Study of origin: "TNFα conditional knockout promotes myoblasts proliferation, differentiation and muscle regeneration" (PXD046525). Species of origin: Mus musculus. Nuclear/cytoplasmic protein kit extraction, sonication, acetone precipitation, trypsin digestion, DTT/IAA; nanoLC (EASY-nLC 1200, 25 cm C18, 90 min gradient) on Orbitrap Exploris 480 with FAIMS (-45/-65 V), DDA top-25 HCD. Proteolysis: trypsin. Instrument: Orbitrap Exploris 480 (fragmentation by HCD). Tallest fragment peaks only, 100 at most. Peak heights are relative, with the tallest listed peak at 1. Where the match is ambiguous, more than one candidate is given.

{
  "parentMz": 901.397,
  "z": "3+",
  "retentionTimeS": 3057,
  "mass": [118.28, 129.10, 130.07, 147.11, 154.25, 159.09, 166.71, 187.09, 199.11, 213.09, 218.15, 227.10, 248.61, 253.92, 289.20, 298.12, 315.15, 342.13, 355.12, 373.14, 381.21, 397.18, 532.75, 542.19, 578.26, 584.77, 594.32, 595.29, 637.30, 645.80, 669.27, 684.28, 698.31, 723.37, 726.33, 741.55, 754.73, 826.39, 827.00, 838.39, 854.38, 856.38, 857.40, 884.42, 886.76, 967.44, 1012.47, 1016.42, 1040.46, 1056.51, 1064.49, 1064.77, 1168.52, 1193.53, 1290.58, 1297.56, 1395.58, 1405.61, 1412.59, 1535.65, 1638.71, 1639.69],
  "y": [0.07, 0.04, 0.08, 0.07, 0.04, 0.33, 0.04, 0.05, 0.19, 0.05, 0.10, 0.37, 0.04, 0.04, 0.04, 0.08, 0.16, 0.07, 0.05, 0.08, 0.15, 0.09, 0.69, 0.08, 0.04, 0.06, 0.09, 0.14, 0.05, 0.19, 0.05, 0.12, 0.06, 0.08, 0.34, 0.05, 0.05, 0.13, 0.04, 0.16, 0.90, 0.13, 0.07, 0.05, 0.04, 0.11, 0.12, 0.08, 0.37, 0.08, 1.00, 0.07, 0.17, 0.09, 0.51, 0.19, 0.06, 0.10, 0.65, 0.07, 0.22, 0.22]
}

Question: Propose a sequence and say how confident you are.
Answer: (pyro)-QREPTMQWQEDPEPEDENVYAK
Confidence in the match: 99%

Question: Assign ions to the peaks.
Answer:
147.11: y1 +K
218.15: y2 +A
381.21: y3 +Y
594.32: y5 +NV
723.37: y6 +E
838.39: y7 +D
967.44: y8 +E
1064.49: y9 +P
532.75: y9++
1193.53: y10 +E
1290.58: y11 +P
645.80: y11++
1405.61: y12 +D
397.18: b3 +(pyro)-QRE
595.29: b5 +PT
726.33: b6 +M
854.38: b7 +Q
1040.46: b8 +W
1168.52: b9 +Q
584.77: b9++
1297.56: b10 +E
1412.59: b11 +D
1638.71: b13 +PE
129.10: y1-H2O
578.26: b5-NH3
1395.58: b11-NH3
826.39: a7
1012.47: a8
199.11: PT internal
213.09: DP internal
227.10: EP internal
315.15: QW internal
342.13: EDP internal
355.12: QED-H2O internal
373.14: QED internal
684.28: PEDENV internal
159.09: W immonium

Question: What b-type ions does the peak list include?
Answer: b3, b5, b6, b7, b8, b9, b10, b11 and b13.

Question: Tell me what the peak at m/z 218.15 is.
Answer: At m/z 218.15: y2, corresponding to the last 2 residues (AK), charge 1+.

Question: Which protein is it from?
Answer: NADH dehydrogenase [ubiquinone] 1 beta subcomplex subunit 11, mitochondrial (Ndufb11, O09111), residues 46 to 67.

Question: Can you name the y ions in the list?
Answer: y1, y2, y3, y5, y6, y7, y8, y9, y10, y11 and y12.